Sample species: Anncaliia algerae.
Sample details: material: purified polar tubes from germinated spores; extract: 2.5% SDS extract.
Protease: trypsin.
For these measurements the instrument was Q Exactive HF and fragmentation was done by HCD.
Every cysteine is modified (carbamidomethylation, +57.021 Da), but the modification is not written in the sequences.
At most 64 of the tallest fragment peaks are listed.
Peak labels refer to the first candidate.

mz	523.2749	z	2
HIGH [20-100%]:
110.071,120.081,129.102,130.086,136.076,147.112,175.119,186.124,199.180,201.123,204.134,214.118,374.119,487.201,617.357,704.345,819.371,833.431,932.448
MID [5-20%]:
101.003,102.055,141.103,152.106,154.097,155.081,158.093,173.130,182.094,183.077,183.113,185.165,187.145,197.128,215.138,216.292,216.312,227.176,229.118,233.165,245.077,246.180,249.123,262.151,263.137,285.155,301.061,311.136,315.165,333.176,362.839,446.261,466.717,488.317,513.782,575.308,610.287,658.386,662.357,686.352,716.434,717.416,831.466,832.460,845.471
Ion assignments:
* 147.112 = y1 +K
* 204.134 = y2 +G
* 333.176 = y3 +E
* 446.261 = y4 +L
* 575.308 = y5 +E
* 704.345 = y6 +E
* 819.371 = y7 +D
* 932.448 = y8 +L
* 227.176 = b2 +IL
* 129.102 = y1-H2O
* 130.086 = y1-NH3
* 186.124 = y2-H2O
* 315.165 = y3-H2O
* 199.180 = a2
* 374.119 = DEE internal
* 487.201 = LDEE internal
* 102.055 = imm E
Best candidate: ILDEELEGK (confident)
PTMs: none
Chemical formula: C45H76N10O18
Monoisotopic mass: 1044.5339 Da
Mass error: +1.3 ppm
Explained intensity: 45%
Backbone bonds with an ion: 8 of 8
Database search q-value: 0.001
Protein match: Uncharacterized protein (H312_00431, A0A059F597)
Protein positions: 140-148
Organism: Anncaliia algerae
Measured neutral mass: 1044.535 Da